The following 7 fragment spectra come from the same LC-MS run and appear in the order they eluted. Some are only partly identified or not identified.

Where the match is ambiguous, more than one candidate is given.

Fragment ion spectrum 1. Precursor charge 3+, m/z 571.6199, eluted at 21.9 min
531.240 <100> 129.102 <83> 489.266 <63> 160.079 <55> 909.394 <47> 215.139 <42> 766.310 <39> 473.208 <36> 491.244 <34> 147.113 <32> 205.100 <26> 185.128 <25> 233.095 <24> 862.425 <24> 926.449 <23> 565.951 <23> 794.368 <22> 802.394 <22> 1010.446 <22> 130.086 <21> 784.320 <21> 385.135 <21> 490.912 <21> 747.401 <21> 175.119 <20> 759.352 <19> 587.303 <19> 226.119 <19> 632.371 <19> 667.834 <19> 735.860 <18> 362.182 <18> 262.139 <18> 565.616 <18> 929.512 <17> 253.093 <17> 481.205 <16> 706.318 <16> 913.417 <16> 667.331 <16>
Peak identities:
129.10 → y1-H2O
130.09 → y1-NH3
147.11 → y1
215.14 → a2
362.18 → b3-H2O
481.21 → internal-HDLD
490.91 → y12³⁺
491.24 → y12³⁺+i
565.62 → p-H2O³⁺
565.95 → p-H2O³⁺+i
632.37 → y5
667.33 → y11²⁺
667.83 → y11²⁺+i
735.86 → y12²⁺
747.40 → y6
862.43 → y7
Proposed sequence: EIHDLDKDDESLRK
Conf.: 90%
Alternatives: nothing close
Theoretical neutral mass: 1711.8377 Da | Error: +0.1 ppm | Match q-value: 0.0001 | Order taken from the database: E1-I2, D4-K7, E10-R13
Probable second peptide in the scan: MTDSSMPSASK (2+, m/z 571.25): b2 233.10, y5 489.27, y8 794.37, y9 909.39, y10 1010.45

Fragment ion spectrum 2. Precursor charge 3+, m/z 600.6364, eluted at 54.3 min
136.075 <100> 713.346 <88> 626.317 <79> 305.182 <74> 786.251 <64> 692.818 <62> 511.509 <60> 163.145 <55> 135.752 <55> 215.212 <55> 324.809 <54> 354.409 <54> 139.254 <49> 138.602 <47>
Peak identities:
136.08 → Imm-Y
305.18 → y3
626.32 → y6
713.35 → y7
Proposed sequence: GTEQRPTGFLSYSATGK
Conf.: 60%
Alternatives: none of these, probability 40%

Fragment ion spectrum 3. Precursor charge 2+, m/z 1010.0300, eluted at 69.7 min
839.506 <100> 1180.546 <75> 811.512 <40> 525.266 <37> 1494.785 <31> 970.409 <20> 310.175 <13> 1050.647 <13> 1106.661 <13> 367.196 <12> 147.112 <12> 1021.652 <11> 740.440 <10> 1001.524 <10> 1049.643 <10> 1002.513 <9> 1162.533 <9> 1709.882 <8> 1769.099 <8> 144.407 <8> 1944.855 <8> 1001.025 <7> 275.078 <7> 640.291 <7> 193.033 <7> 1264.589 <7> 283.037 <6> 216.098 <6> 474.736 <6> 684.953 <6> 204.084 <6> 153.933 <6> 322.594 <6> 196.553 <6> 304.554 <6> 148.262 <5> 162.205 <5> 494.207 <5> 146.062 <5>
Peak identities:
147.11 → y1
216.10 → internal-TGG
310.18 → y2
367.20 → y3
525.27 → y5
640.29 → y6
740.44 → b8
811.51 → a9
839.51 → b9
970.41 → y10
1001.03 → p-H2O²⁺
1001.52 → p-H2O²⁺+i
1021.65 → a11
1049.64 → b11
1106.66 → b12
1162.53 → y12-H2O
1180.55 → y12
1494.79 → b16
1709.88 → b19
Proposed sequence: RVLSGGGLVPIGGSEDTGGYK
Conf.: 90%
Alternatives: nothing close
Theoretical neutral mass: 2018.0433 Da | Error: +1.1 ppm | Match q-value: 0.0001 | Order taken from the database: R1-L8, P10-I11, G13-E15, T17-G18

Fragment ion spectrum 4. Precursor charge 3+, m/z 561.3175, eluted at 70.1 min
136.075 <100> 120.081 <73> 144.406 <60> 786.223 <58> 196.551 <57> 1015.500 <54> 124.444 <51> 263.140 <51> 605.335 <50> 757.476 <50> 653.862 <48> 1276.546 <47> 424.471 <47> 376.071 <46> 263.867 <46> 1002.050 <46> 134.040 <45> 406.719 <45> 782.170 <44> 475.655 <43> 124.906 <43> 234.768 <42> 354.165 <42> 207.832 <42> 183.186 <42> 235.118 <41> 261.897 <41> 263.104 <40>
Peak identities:
136.08 → Imm-Y
263.14 → b2
605.34 → y10²⁺
653.86 → y11²⁺
Proposed sequence: VYIPHGLILDRTER
Conf.: 60%
Alternatives: none of these, probability 40%

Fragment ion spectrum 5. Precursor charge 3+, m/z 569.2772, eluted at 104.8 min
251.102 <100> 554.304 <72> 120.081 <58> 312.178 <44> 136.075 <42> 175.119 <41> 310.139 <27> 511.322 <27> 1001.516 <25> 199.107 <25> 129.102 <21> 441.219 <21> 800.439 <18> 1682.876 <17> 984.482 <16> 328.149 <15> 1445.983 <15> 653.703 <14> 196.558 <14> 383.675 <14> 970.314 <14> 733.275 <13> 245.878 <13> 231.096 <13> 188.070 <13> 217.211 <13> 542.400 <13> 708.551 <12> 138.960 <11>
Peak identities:
120.08 → Imm-F
136.08 → Imm-Y
175.12 → y1
199.11 → internal-PT
231.10 → internal-TE
251.10 → a2
310.14 → internal-PTE-H2O
312.18 → y2
328.15 → internal-PTE
441.22 → y3
554.30 → y4
800.44 → y6
984.48 → y8-NH3
1001.52 → y8
Proposed sequence: DYPTEVSNFVLEHR
Conf.: 90%
Alternatives: nothing close
Theoretical neutral mass: 1704.8107 Da | Error: -0.6 ppm | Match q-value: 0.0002 | Order taken from the database: D1-V6, S7-N8, F9-V10

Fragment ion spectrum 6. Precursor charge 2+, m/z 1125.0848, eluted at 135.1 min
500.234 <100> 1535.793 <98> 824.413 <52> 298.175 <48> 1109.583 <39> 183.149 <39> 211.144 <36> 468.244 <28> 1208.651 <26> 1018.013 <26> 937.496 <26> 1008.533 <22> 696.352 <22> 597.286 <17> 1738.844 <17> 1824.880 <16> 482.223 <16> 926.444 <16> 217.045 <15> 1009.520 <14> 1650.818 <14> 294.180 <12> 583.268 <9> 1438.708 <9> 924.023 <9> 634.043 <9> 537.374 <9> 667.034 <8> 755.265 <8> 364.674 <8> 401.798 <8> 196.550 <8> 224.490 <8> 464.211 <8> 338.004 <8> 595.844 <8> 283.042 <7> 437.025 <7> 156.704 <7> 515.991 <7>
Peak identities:
183.15 → internal-PL-CO
211.14 → internal-PL
294.18 → y2
298.18 → internal-PLS
468.24 → y4
500.23 → internal-PLSSD
597.29 → y5
696.35 → y6
824.41 → y8
937.50 → y9
1008.53 → y10
1018.01 → y20²⁺
1109.58 → y11
1208.65 → y12
1535.79 → y15
1650.82 → y16
1824.88 → y18
Proposed sequence: LTPLSSDPTEVTAIGAVESSFK
Conf.: 99%
Alternatives: nothing close
Theoretical neutral mass: 2248.1475 Da | Error: +3.4 ppm | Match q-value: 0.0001 | Order taken from the database: L1-T2, P3-L4, P8-E10, G15-A16, F21-K22

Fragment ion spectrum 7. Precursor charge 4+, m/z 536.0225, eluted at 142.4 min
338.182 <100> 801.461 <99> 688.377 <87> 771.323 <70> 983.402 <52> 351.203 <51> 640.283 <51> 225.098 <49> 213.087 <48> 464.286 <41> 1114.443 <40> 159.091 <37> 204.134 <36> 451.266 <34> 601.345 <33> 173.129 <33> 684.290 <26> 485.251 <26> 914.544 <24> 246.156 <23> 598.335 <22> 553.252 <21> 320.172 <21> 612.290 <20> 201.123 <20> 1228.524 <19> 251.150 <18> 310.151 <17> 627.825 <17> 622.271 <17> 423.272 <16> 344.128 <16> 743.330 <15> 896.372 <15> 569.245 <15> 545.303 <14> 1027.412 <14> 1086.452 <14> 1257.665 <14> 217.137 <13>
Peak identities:
159.09 → Imm-W
173.13 → a2
201.12 → b2
204.13 → y2
310.15 → internal-THA
320.17 → internal-ISH-H2O
338.18 → internal-ISH
344.13 → internal-MPD
351.20 → y3
451.27 → internal-IISH
464.29 → y4
485.25 → internal-SHLF
601.35 → y5
688.38 → y6
801.46 → y7
914.54 → y8
1257.67 → y11
Proposed sequence: ISGWTHAMPDMIISHLFGK
Conf.: 99%
Alternatives: nothing close
Theoretical neutral mass: 2140.0598 Da | Error: +0.5 ppm | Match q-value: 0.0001 | Order taken from the database: I1-S2, G3-M8, P9-M11, G18-K19

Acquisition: This one is from Sparus aurata. Conditions of this sample: material: liver; trial: overcrowding; time: 54 days. Proteins were digested with trypsin. Mass spectrometer: Q Exactive.